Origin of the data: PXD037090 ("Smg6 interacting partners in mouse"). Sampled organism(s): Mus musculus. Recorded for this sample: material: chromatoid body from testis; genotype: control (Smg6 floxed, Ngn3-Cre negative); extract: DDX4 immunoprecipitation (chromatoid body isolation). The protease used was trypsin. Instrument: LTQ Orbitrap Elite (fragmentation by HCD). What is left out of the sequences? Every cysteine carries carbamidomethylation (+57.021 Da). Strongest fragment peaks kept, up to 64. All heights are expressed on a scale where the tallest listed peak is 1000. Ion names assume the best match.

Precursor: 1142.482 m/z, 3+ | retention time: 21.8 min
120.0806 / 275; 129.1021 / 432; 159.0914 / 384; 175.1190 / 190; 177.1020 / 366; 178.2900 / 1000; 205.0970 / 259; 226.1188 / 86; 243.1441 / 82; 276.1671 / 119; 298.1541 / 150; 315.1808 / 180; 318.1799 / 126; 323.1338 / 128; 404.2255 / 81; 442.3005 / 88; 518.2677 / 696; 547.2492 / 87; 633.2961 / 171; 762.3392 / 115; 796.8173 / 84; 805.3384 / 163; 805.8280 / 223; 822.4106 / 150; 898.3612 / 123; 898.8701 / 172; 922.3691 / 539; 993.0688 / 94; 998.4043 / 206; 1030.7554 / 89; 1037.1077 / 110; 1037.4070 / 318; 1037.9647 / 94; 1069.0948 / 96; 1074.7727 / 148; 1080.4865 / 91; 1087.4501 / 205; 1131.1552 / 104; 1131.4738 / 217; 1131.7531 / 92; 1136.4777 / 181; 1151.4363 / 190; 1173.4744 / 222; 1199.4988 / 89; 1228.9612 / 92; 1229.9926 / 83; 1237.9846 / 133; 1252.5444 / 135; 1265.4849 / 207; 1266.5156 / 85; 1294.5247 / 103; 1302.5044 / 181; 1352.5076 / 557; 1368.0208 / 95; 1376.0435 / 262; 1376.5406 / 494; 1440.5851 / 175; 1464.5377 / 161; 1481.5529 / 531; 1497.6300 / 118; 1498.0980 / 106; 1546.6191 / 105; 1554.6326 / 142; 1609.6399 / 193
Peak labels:
y4 518.2677
y11 1352.5076
y7 922.3691
y12 1481.5529
y23++ isotope 1376.5406
immonium W 159.0914
a2 177.1020
y8 1037.4070
immonium F 120.0806
y23++ 1376.0435
b2 205.0970
y20++ 1173.4744
y10 1265.4849
y18++ 1087.4501
y13 1609.6399
y1 175.1190
y9 1151.4363
p-H2O+++ 1136.4777
y22++ 1302.5044
WK internal 315.1808
y14++ isotope 898.8701
y5 633.2961
y13++ 805.3384
y12-NH3 1464.5377
b7 822.4106
y26++ 1554.6326
b11 1252.5444
y21++ 1237.9846
b3 318.1799
y14++ 898.3612
y2 276.1671
y25++ 1497.6300
y6 762.3392
b9 1080.4865
b5 547.2492
y13-NH3++ 796.8173
y3 404.2255
Putative peptide: GFLNN(+0.98)KFEEGDSSGFWKESNNDCEDNQTR - leaning; else GFLN(+0.98)NKFEEGDSSGFWKESNNDCEDNQTR - doubtful
Localization is not certain.
Organism: Mus musculus; Observed mass: 3424.424 Da